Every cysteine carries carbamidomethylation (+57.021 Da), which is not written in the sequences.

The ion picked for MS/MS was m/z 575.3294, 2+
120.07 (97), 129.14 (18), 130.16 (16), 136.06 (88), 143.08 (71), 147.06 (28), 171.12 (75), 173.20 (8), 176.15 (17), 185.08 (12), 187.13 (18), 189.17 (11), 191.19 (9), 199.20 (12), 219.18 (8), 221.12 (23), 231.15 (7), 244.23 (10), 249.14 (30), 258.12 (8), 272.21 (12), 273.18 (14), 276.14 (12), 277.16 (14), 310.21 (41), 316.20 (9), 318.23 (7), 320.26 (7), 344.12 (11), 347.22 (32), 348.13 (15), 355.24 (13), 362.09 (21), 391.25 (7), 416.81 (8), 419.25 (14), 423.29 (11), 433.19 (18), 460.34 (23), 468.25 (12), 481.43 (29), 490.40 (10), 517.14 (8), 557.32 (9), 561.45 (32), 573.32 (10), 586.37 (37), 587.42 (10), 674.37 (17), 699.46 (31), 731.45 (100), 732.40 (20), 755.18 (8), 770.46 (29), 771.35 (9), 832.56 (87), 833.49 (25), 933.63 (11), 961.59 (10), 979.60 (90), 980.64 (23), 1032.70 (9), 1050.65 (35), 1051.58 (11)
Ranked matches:
  VAFTGLTIAEK, 99%
Elemental formula: C53H88N12O16
Calculated mass: 1148.6441 Da
Intensity explained: 56%
Bonds covered: 10 of 10
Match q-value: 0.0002
Protein: ATP synthase subunit beta (atpD, P57124)
Observed mass: 1148.644 Da
Residues the ladder does not order: none
Explained peaks: imm F (120.07), y1-H2O+ (129.14), a2+ (143.08), y1+ (147.06), b2+ (171.12), y2+ (276.14), b3+ (318.23), y3+ (347.22), a4+ (391.25), y8++ (416.81), b4+ (419.25), y4+ (460.34), y9++ (490.40), y5+ (561.45), y6+ (674.37), y7+ (731.45), y7+ isotope (732.40), y8+ (832.56), y8+ isotope (833.49), y9-H2O+ (961.59), y9+ (979.60), y9+ isotope (980.64), y10+ (1050.65), y10+ isotope (1051.58)

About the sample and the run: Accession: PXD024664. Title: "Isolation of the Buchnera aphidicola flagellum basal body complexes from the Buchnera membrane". organism=Buchnera aphidicola str. APS (Acyrthosiphon pisum). Buchnera cells isolated from pea aphids, lysed (lysozyme, EDTA, Triton, DNase), pH 10, 5000g spins, 30,000g pellet in TET buffer; SDS-PAGE bands excised; C18 nanoLC-MS/MS on Orbitrap Fusion, HCD; SEQUEST/Proteome Discoverer. Recorded for this sample: strain: APS (symbiont of Acyrthosiphon pisum); material: Buchnera cells isolated from pea aphids; host: Acyrthosiphon pisum line LSR1, 4th instar. The protease here was trypsin. Note that the instrument was Orbitrap Fusion. Fragment masses are of low resolution, good to about 0.5 m/z.